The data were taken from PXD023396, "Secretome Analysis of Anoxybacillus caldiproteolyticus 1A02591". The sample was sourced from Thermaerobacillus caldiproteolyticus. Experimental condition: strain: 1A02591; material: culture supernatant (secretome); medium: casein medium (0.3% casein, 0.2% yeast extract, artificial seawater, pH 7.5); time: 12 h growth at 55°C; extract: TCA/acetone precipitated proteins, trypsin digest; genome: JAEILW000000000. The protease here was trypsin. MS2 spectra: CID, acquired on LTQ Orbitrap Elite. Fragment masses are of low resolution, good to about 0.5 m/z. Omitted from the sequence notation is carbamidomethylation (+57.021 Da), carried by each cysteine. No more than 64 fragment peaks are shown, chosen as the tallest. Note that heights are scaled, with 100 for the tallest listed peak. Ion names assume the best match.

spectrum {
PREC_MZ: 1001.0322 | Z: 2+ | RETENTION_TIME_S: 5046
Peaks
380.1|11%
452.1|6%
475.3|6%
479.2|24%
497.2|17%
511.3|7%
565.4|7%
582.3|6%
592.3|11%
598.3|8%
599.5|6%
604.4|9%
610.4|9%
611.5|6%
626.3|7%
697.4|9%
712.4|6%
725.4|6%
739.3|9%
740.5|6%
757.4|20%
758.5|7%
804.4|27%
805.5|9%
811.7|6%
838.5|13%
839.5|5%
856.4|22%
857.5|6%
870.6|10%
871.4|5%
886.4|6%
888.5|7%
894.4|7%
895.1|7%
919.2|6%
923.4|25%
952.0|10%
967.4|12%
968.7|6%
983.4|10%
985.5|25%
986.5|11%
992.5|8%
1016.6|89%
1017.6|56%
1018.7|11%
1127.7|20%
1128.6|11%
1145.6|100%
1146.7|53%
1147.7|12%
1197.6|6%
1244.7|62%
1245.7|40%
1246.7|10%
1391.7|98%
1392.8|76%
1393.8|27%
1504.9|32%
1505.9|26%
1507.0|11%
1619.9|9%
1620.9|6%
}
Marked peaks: y4 = 475.3, b6-H2O = 479.2, b6 = 497.2, a7 = 582.3, b7-H2O = 592.3, y5 = 604.4, b7 = 610.4, b8-H2O = 739.3, b8 = 757.4, b8 M+1 = 758.5, y7 = 804.4, y7 M+1 = 805.5, b9-H2O = 838.5, b9-H2O M+1 = 839.5, b9 = 856.4, b9 M+1 = 857.5, y16²⁺ = 894.4, b10-H2O = 967.4, b10 = 985.5, b10 M+1 = 986.5, y9 = 1016.6, y9 M+1 = 1017.6, y10-H2O = 1127.7, y10-H2O M+1 = 1128.6, y10 = 1145.6, y10 M+1 = 1146.7, b12 = 1197.6, y11 = 1244.7, y11 M+1 = 1245.7, y12 = 1391.7, y12 M+1 = 1392.8, y13 = 1504.9, y13 M+1 = 1505.9, y14 = 1619.9, y14 M+1 = 1620.9
Best match: VGGPADIFVEPDSIESLKK
P(correct): 99%
PTMs: none; Molecular formula: C90H145N21O30; Calculated monoisotopic mass: 2000.0466 Da; Error: +1.6 ppm; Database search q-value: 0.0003; Species: Thermaerobacillus caldiproteolyticus; Observed mass: 2000.050 Da; Residues the ladder does not order: V1-G3, P4-A5, P11-D12, S13-I14, S16-K19